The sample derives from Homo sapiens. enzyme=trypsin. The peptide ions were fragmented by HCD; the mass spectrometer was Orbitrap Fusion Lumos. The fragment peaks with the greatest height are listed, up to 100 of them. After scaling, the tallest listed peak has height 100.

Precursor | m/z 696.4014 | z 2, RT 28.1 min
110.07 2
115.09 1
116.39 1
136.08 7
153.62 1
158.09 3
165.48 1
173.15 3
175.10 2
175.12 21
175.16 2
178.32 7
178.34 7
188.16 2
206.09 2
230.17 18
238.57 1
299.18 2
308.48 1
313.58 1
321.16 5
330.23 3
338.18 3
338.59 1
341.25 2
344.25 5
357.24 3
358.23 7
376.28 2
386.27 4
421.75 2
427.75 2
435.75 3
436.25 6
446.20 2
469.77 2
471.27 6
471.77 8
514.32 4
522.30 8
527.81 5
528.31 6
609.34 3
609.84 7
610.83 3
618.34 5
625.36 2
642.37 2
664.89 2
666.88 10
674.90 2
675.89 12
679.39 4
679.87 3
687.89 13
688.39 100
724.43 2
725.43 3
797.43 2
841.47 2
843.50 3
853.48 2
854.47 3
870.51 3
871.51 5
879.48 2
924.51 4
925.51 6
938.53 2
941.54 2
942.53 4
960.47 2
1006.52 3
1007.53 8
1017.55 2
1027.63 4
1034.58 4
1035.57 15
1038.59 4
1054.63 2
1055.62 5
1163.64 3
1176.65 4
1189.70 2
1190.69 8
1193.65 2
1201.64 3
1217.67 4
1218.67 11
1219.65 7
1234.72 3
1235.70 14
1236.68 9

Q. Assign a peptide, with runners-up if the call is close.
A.
1. (tmt)-RQQVEALYR	95%

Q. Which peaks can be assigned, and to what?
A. 136.08 [Y immonium], 158.09 [y1-NH3], 175.12 [y1], 230.17 [intact tag], 321.16 [y2-NH3], 338.18 [y2], 386.27 [b1], 435.75 [b5^2+], 471.27 [b6^2+], 522.30 [y4], 527.81 [b7^2+], 528.31 [b7^2+ iso1], 609.34 [b8^2+], 625.36 [b3-NH3], 687.89 [parent-NH3^2+], 724.43 [b4-NH3], 853.48 [b5-NH3], 924.51 [b6-NH3], 941.54 [b6], 1006.52 [y8]

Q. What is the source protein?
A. Small ribosomal subunit protein uS2m (MRPS2, Q9Y399), residues 264 to 272.